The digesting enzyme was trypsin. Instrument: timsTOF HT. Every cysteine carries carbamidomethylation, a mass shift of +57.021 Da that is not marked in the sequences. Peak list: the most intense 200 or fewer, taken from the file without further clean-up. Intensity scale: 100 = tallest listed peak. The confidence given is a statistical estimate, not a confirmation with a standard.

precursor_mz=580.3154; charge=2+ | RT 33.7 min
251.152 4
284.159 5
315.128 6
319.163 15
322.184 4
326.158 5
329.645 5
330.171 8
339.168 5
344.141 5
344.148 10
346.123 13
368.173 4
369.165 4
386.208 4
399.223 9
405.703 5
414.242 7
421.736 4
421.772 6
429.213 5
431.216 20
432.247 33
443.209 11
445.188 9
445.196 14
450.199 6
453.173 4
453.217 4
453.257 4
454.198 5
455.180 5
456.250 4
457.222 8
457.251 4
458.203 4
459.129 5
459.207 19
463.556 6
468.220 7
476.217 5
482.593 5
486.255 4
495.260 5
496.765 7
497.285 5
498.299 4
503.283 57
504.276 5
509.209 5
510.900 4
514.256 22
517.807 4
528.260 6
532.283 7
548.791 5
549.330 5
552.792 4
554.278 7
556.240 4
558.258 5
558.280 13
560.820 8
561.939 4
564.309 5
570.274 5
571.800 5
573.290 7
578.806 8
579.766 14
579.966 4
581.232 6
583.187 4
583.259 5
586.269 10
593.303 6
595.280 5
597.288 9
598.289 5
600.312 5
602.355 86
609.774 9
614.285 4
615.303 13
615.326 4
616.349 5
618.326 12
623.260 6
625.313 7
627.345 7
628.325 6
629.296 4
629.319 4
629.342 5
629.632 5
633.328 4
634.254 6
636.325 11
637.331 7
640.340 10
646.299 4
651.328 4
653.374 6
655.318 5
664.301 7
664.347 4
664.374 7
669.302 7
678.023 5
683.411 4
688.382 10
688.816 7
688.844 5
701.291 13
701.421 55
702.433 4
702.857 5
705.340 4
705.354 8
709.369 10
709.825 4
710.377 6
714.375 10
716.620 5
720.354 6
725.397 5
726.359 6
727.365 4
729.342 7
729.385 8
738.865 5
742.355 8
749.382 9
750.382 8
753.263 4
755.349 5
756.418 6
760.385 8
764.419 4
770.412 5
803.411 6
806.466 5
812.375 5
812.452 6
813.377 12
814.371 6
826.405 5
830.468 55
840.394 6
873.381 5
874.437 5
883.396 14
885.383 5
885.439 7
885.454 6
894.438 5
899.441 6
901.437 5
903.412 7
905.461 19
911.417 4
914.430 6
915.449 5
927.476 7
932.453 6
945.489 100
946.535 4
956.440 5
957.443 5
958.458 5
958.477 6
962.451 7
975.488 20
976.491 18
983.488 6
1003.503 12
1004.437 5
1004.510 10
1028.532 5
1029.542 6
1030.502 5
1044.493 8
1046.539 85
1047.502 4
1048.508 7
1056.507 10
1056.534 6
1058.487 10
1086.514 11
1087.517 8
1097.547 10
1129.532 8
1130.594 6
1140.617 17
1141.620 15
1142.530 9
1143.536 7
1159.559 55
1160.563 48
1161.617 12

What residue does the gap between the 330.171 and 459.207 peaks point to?
Gap: 129.036 | Match: glutamate (E) | Residue mass: 129.043

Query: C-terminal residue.
Lysine, i.e. K.

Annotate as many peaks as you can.
319.16 y3 | 432.25 y4 | 503.28 y5 | 602.36 y6 | 701.42 y7 | 830.47 y8 | 945.49 y9 | 1046.54 y10 | 330.17 b3 | 459.21 b4 | 558.28 b5 | 414.24 y4-H2O | 486.26 y5-NH3 | 683.41 y7-H2O | 812.45 y8-H2O | 927.48 y9-H2O | 1028.53 y10-H2O | 431.22 a4 | 571.80 p-NH3++ | 344.15 internal DEV | 399.22 internal EVVA | 445.20 internal TDEV | 1029.54 y10-H2O 13C

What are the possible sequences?
  ITDEVVALDGK (prob. 0.99)

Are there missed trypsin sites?
No, none.

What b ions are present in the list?
b3, b4 and b5.